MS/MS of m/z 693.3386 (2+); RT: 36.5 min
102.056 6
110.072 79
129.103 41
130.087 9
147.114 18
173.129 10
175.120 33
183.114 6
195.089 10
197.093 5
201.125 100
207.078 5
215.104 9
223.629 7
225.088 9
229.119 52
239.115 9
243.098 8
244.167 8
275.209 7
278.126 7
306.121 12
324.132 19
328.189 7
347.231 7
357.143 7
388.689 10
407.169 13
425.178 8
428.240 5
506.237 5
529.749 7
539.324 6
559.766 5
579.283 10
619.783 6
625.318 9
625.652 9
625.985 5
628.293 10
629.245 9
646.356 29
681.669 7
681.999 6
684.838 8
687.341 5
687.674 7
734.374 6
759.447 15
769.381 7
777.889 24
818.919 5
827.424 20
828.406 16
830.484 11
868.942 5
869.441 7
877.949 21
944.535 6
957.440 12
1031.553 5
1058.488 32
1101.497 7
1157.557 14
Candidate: DIVTEC(+57.02)ETYKK 99%
PTMs: carbamidomethylation on C6; Theoretical neutral mass: 1384.6544 Da; Error: +5.9 ppm; Explained intensity: 36%; Bonds covered: 6 of 10; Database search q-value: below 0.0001; Protein: Sec63 complex subunit (CAALFM_C404440WA, Q5A647); Protein's organism: Candida albicans; Precursor neutral mass: 1384.663 Da; Stretches of unproven order: D1-I2, E5-E7, T8-Y9
Assigned peaks: 147.114 is y1 +K, 275.209 is y2 +K, 539.324 is y4 +TY, 957.440 is y7 +EC(+57.02)E, 1058.488 is y8 +T, 529.749 is y8 2+, 1157.557 is y9 +V, 579.283 is y9 2+, 229.119 is b2 +DI, 328.189 is b3 +V, 129.103 is y1-H2O, 130.087 is y1-NH3, 201.125 is a2, 102.056 is imm. E

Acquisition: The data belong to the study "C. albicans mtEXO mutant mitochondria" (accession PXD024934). The analysed material came from Candida albicans. The sample: material: isolated mitochondria; extract: FASP trypsin digest. Enzymatic digestion was performed using trypsin. Fragmentation: HCD; instrument: LTQ Orbitrap Elite.